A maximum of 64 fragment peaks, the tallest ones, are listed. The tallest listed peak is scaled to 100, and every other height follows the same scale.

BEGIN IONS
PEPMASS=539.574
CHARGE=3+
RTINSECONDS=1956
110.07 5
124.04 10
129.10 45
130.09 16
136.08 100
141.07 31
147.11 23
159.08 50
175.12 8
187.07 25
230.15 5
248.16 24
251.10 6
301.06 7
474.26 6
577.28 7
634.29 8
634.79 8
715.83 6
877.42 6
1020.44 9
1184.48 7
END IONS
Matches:
1. GEYDEETRYPETK	0.90
PTMs: none
Elemental formula: C69H101N17O28
Matched intensity: 77%
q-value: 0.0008
From protein: Vacuolar protein sorting-associated protein 29 (LOC101249720, A0A3Q7FSD1)
Position in protein: 62-74
Taxon: Solanum lycopersicum
Precursor neutral mass: 1615.700 Da
Order not shown by the fragments: G1-E2, D4-Y9, P10-E11
Ion assignments: 147.11 is y1, 248.16 is y2, 474.26 is y4, 634.29 is y10++, 715.83 is y11++, 187.07 is b2, 129.10 is y1-H2O, 130.09 is y1-NH3, 230.15 is y2-H2O, 159.08 is a2, 136.08 is immonium Y, 634.79 is y10++ isotope

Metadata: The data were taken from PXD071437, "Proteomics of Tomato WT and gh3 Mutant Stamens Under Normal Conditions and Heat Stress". Sample origin: Solanum lycopersicum. The sample: strain: Micro-Tom; material: stamens from 10 mm floral buds. The proteins underwent trypsin digestion. Measurements were performed with Q Exactive as the instrument.